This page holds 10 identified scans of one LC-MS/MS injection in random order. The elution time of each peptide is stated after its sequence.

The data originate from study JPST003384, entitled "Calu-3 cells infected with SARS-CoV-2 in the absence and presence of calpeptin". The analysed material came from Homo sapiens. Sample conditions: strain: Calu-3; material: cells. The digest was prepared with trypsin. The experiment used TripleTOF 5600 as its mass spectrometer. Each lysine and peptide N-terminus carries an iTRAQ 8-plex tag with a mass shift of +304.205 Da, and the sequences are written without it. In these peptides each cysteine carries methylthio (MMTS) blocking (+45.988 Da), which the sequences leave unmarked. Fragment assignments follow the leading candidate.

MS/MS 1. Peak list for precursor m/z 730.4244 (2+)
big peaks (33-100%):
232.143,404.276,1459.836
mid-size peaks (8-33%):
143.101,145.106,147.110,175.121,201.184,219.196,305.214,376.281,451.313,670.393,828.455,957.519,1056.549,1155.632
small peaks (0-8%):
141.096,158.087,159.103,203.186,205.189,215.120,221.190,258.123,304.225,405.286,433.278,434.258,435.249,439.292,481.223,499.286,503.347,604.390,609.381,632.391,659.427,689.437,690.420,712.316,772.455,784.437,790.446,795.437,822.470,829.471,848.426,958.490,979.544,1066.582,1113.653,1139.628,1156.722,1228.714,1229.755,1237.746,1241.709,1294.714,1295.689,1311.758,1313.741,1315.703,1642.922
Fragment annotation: y1 = 175.121, y2 = 232.143, y6 = 670.393, y8 = 828.455, y10 = 1056.549, b1 = 404.276, b2 = 503.347, b3 = 632.391, b5 = 790.446, b9 = 1228.714, b5-H2O = 772.455, a1 = 376.281, a3 = 604.390, precursor = 1459.836, intact tag = 305.214
Top hit: VVEGTPLIDGR (confidence 0.99)
RT: 40.7 min

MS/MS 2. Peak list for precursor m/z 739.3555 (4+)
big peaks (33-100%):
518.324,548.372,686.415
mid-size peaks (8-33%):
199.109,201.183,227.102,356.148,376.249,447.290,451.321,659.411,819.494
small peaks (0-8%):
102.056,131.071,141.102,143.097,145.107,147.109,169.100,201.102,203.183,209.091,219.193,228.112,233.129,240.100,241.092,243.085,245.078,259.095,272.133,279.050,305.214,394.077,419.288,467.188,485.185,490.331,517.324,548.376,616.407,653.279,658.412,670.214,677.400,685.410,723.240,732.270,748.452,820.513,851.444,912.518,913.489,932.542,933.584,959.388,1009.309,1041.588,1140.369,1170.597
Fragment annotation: y1 = 451.321, y2 = 548.372, y3 = 677.400, y4 = 748.452, y5 = 819.494, b1 = 376.249, b2 = 447.290, b3 = 518.324, b5 = 686.415, b7 = 912.518, b9 = 1170.597, y3-H2O = 659.411, a2 = 419.288, a3 = 490.331, int(PE-CO) = 199.109, int(PE-H2O) = 209.091, int(PE) = 227.102, int(DE) = 245.078, int(EE) = 259.095, int(EC) = 279.050, int(PEE) = 356.148, int(DEC) = 394.077, int(PAPEEE) = 653.279, E immonium = 102.056, intact tag = 305.214
Top hit: AAAPAPEEEMDECEQALAAEPK (confidence 0.99)
RT: 55.3 min

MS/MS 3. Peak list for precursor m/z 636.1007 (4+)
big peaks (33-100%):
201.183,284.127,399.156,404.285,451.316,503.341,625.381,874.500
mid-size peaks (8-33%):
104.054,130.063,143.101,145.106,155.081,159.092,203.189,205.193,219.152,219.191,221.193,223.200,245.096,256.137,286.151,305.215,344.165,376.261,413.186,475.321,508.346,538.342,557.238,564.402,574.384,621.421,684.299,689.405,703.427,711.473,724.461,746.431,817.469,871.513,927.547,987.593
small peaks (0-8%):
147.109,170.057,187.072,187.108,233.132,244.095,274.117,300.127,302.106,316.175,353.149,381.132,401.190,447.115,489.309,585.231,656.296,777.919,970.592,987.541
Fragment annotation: y1 = 451.316, y2 = 538.342, y3 = 625.381, y4 = 724.461, y5 = 871.513, y6 = 970.592, y11²⁺ = 777.919, b1 = 404.285, b2 = 503.341, b3 = 574.384, b4 = 689.405, b5 = 746.431, b6 = 817.469, b7 = 874.500, b8 = 987.593, int(PG) = 155.081, int(AD) = 187.072, int(VS) = 187.108, int(PGEDW) = 585.231, int(PGEDWV) = 684.299, W immonium = 159.092
Top hit: VVADGAGLPGEDWVFVSSK (confidence 0.99)
RT: 55.4 min

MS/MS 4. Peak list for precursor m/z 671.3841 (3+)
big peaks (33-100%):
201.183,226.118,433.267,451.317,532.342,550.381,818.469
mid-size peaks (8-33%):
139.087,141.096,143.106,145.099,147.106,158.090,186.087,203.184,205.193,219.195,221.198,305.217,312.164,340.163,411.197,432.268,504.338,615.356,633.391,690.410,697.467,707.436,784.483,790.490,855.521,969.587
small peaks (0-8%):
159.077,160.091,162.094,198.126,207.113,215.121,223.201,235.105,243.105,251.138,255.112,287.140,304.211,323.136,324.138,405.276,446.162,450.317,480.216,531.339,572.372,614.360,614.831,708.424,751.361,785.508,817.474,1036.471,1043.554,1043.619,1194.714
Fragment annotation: y1 = 451.317, y2 = 550.381, y3 = 697.467, y4 = 784.483, y5 = 855.521, b1 = 433.267, b2 = 532.342, b3 = 633.391, b4 = 690.410, b5 = 818.469, a1 = 405.276, a2 = 504.338, int(TG) = 159.077, int(GQ) = 186.087, int(QP) = 226.118, int(PQN) = 340.163, int(GQPQ) = 411.197
Top hit: QVTGQPQNASFVK (confidence 0.99)
RT: 34.7 min

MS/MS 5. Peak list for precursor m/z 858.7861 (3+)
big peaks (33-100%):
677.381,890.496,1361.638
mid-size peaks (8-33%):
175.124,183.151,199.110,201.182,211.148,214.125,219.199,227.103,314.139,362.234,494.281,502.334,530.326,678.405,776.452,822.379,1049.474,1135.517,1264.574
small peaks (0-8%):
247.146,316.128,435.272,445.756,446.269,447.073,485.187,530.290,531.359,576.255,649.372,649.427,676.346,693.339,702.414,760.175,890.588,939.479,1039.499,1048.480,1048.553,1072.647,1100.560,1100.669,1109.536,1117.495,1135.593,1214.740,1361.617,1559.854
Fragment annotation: y3 = 435.272, y5 = 693.339, y6 = 822.379, y8 = 1048.480, y9 = 1135.517, y10 = 1264.574, y11 = 1361.617, b1 = 362.234, b3 = 530.326, b4 = 677.381, b5 = 776.452, b6 = 890.496, y9-H2O = 1117.495, a3 = 502.334, int(PE) = 227.103, int(PEEE) = 485.187
Top hit: GPAFVNPLIPESPEEEELFR (confidence 0.99)
RT: 59.6 min

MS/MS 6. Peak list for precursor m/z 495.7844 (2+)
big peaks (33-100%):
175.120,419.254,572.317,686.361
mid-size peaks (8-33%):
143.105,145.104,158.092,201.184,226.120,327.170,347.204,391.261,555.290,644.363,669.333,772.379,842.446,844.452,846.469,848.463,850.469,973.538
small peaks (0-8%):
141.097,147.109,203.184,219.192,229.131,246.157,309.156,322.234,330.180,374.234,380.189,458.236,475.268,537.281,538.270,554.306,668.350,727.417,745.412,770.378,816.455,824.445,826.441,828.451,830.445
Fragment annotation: y1 = 175.120, y2 = 246.157, y3 = 347.204, y6 = 572.317, b1 = 419.254, b4 = 644.363, b5 = 745.412, b6 = 816.455, y1-NH3 = 158.092, y2-NH3 = 229.131, y3-NH3 = 330.180, y6-H2O = 554.306, y6-NH3 = 555.290, b5-H2O = 727.417, a1 = 391.261, int(AGP) = 226.120
Top hit: NAGPTAR (confidence 0.85); else something unlisted (confidence 0.15)
RT: 17.9 min

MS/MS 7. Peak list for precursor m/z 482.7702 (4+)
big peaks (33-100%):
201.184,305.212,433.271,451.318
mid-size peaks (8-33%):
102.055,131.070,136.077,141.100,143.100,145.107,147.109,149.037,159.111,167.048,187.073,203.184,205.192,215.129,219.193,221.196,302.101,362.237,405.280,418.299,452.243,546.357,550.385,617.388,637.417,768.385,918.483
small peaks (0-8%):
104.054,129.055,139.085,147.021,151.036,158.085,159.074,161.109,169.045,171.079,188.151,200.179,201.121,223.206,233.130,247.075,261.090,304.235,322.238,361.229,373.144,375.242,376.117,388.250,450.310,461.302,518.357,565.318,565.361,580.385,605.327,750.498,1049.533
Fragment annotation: y1 = 451.318, y2 = 550.385, y3 = 637.417, y4 = 750.498, b1 = 433.271, b2 = 546.357, b3 = 617.388, b6 = 918.483, b7 = 1049.533, a1 = 405.280, a2 = 518.357, int(EDM) = 376.117, E immonium = 102.055, M immonium = 104.054, intact tag = 305.212
Top hit: QLAGEDMEISVK (confidence 0.99)
RT: 41.7 min

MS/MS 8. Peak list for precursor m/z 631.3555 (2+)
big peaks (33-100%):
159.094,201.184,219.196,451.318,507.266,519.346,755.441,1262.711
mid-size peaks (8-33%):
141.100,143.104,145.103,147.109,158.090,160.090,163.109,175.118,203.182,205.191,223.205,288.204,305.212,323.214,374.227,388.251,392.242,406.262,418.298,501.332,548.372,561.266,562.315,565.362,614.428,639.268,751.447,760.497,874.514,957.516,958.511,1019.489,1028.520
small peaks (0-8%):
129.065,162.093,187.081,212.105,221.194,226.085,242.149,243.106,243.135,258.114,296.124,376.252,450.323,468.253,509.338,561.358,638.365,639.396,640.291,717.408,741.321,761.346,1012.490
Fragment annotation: y1 = 175.118, y2 = 288.204, y6 = 755.441, b1 = 392.242, b2 = 507.266, b4 = 717.408, y1-NH3 = 158.090, intact tag = 305.212
Top hit: SDPIQEIR (confidence 0.95)
RT: 33.9 min

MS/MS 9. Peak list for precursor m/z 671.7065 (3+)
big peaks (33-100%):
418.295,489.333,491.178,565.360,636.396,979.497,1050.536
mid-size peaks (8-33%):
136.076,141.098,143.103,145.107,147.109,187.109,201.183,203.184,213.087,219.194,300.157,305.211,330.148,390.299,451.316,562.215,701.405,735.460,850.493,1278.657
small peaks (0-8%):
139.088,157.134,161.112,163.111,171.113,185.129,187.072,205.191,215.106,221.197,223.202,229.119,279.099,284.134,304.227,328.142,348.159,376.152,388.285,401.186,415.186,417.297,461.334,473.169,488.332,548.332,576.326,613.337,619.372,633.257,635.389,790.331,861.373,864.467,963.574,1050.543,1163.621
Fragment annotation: y1 = 451.316, y2 = 565.360, y3 = 636.396, y4 = 735.460, y5 = 850.493, y6 = 963.574, b1 = 418.295, b2 = 489.333, b4 = 701.405, b5 = 864.467, b6 = 979.497, b7 = 1050.543, b8 = 1163.621, b9 = 1278.657, y2-NH3 = 548.332, y3-NH3 = 619.372, a1 = 390.299, a2 = 461.334, int(AL-CO) = 157.134, int(VA) = 171.113, int(AL) = 185.129, int(DA) = 187.072, int(PD) = 213.087, int(LD) = 229.119, int(DY) = 279.099, int(DAL) = 300.157, int(PDY) = 376.152, int(PDYD) = 491.178, int(PDYDA) = 562.215, Y immonium = 136.076, intact tag = 305.211
Top hit: LAPDYDALDVANK (confidence 0.99)
RT: 45.5 min

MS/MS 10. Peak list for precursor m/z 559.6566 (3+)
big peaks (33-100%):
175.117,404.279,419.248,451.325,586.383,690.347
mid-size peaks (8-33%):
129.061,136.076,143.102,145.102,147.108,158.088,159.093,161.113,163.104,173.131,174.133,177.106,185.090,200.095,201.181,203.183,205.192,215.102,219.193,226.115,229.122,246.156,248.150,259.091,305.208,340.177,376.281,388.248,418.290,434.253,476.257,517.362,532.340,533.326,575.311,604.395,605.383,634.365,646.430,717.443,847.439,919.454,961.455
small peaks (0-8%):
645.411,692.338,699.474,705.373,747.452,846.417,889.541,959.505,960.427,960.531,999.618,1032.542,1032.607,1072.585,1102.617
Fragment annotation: y1 = 175.117, y2 = 246.156, y5 = 575.311, y6 = 690.347, y8 = 846.417, b1 = 404.279, b2 = 517.362, b3 = 604.395, b8 = 1102.617, b3-H2O = 586.383, b4-H2O = 699.474, a1 = 376.281, intact tag = 305.208
Top hit: VLSINGVDVTEAR (confidence 0.99)
RT: 45.7 min